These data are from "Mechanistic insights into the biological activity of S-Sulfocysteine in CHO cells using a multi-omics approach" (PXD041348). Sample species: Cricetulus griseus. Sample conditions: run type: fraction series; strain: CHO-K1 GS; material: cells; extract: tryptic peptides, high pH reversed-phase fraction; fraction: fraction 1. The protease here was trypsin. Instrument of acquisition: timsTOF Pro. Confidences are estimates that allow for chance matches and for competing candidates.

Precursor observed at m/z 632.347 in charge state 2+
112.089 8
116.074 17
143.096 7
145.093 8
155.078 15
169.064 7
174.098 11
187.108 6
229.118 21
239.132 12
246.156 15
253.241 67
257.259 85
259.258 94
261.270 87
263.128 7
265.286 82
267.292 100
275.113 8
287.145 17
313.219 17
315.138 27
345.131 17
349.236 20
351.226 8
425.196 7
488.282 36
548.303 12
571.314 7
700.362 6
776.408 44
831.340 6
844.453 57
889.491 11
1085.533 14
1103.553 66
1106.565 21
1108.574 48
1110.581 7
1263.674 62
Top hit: (+304.21)-DGALDLEAR (almost certain)
PTMs: a TMTpro tag on the N-terminus | Elemental formula: C47[13C]7H91N13[15N]2O19 | Theoretical neutral mass: 1262.6791 Da | Explained intensity: 15% | Precursor neutral mass: 1262.679 Da | Stretches of unproven order: G2-A3, L4-D5, A8-R9
Peak labels:
112.089 8 ?
116.074 17 ?
143.096 7 ?
145.093 8 ?
155.078 15 ?
169.064 7 ?
174.098 11 ?
187.108 6 ?
229.118 21 ?
239.132 12 ?
246.156 15 y2
253.241 67 ?
257.259 85 ?
259.258 94 ?
261.270 87 ?
263.128 7 ?
265.286 82 ?
267.292 100 ?
275.113 8 ?
287.145 17 ?
313.219 17 ?
315.138 27 ?
345.131 17 ?
349.236 20 ?
351.226 8 ?
425.196 7 ?
488.282 36 y4
548.303 12 b3
571.314 7 ?
700.362 6 ?
776.408 44 b5
831.340 6 ?
844.453 57 y8
889.491 11 b6
1085.533 14 ?
1103.553 66 ?
1106.565 21 ?
1108.574 48 ?
1110.581 7 ?
1263.674 62 ?